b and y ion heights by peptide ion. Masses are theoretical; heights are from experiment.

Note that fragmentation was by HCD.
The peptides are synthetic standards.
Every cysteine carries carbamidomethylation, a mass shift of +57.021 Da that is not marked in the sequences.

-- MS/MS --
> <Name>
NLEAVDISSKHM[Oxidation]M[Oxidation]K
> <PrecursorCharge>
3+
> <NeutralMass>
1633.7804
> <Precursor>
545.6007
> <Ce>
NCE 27
Product m/z,norm. int.,label
147.113,6,y1
228.134,194,b2
289.625,3,y4^2
294.148,5,y2
357.177,57,b3
428.214,18,b4
440.704,14,y7^2
441.184,11,y3
497.246,70,y8^2
527.282,6,b5
554.760,80,y9^2
578.242,35,y4
604.294,110,y10^2
639.813,413,y11^2
704.334,999,y12^2
760.876,59,y13^2
793.370,5,y6
880.402,36,y7
993.486,5,y8
1108.513,10,y9

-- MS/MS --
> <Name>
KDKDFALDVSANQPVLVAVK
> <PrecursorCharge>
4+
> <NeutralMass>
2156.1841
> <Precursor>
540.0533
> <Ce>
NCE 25
Product m/z,norm. int.,label
147.113,101,y1
317.218,75,y3
363.250,505,y7^2
409.724,52,b7^2
416.287,110,y4
435.554,211,b12^3
467.237,67,b8^2
478.240,106,b13^3
516.772,191,b9^2
529.371,448,y5
560.288,400,b10^2
595.806,352,b11^2
628.439,155,y6
652.828,489,b12^2
716.857,409,b13^2
725.492,999,y7
818.441,67,b7
933.468,40,b8

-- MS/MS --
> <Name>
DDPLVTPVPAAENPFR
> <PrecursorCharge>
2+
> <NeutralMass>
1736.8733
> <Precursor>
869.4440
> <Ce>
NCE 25
Product m/z,norm. int.,label
175.119,11,y1
231.061,9,b2
328.114,175,b3
419.240,19,y3
441.198,389,b4
451.230,26,y8^2
533.283,26,y4
540.266,386,b5
549.291,12,y10^2
599.814,87,y11^2
641.314,344,b6
662.326,13,y5
754.417,154,y14^2
837.435,46,b8
901.453,273,y8
1000.521,17,y9
1097.574,999,y10
1198.621,907,y11
1297.690,143,y12
1410.774,12,y13

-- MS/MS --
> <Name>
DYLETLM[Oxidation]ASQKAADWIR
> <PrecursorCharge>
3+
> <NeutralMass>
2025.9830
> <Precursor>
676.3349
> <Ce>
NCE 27
Product m/z,norm. int.,label
175.119,29,y1
279.098,409,b2
288.203,5,y2
392.182,98,b3
430.243,21,y7^2
474.282,84,y3
494.272,6,y8^2
521.224,33,b4
537.788,37,y9^2
573.307,41,y10^2
589.309,55,y4
622.272,9,b5
646.824,168,y11^2
648.811,8,b11^2
660.346,76,y5
703.366,223,y12^2
731.383,54,y6
753.890,744,y13^2
818.412,999,y14^2
859.478,26,y7
874.954,845,y15^2
882.391,8,b7
987.537,22,y8
1074.569,32,y9
1145.606,29,y10
1292.642,7,y11

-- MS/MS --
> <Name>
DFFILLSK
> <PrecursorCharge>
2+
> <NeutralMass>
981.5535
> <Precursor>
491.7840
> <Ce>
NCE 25
Product m/z,norm. int.,label
147.113,17,y1
234.145,98,y2
263.103,352,b2
287.202,1,y5^2
347.229,96,y3
360.736,61,y6^2
410.171,116,b3
434.271,29,y7^2
460.313,213,y4
523.255,35,b4
573.397,360,y5
636.339,18,b5
720.465,999,y6
749.423,4,b6
836.455,1,b7
867.534,4,y7

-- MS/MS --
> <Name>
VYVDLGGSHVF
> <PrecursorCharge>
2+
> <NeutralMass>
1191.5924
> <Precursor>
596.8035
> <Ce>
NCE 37
Product m/z,norm. int.,label
166.086,278,y1
263.139,999,b2
265.155,29,y2
362.207,26,b3
402.214,389,y3
477.234,55,b4
489.246,94,y4
546.267,114,y5
603.289,381,y6
716.373,321,y7
831.400,434,y8
928.452,38,b9
930.468,318,y9
1093.531,70,y10

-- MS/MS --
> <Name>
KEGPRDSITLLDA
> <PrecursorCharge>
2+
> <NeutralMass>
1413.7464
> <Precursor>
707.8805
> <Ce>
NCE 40
Product m/z,norm. int.,label
205.082,999,y2
258.145,176,b2
315.166,57,b3
318.166,153,y3
385.693,274,b7^2
442.235,397,b8^2
492.759,623,b9^2
549.301,261,b10^2
568.320,150,b5
663.357,46,b12^2
683.347,503,b6
770.379,359,b7
883.463,607,b8
984.511,922,b9
1097.595,695,b10
1157.616,104,y11
1210.679,42,b11

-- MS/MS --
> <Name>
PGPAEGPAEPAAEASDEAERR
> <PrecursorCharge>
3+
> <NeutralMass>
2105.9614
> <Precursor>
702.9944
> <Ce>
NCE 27
Product m/z,norm. int.,label
155.081,102,b2
166.114,67,y2^2
175.119,18,y1
252.134,48,b3
266.154,43,y4^2
323.171,139,b4
330.675,115,y5^2
331.220,26,y2
452.214,232,b5
467.223,40,y8^2
509.235,46,b6
651.308,192,y12^2
660.342,21,y5
677.325,15,b8
715.829,42,y13^2
751.348,34,y14^2
799.874,482,y15^2
806.368,49,b9
828.385,999,y16^2
892.906,401,y17^2
928.424,149,y18^2
976.951,98,y19^2
1005.462,143,y20^2
1174.537,12,b13
1447.634,15,b16

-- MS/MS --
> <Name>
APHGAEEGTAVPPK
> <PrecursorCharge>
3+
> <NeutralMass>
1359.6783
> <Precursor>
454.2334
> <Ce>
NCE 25
Product m/z,norm. int.,label
147.113,81,y1
171.113,51,y3^2
244.166,146,y2
306.156,38,b3
341.218,999,y3
346.654,49,b7^2
434.215,51,b5
440.287,234,y4
511.324,101,y5
563.257,63,b6
612.372,47,y6
669.393,99,y7
692.300,109,b7
749.321,97,b8
850.369,76,b9
921.406,105,b10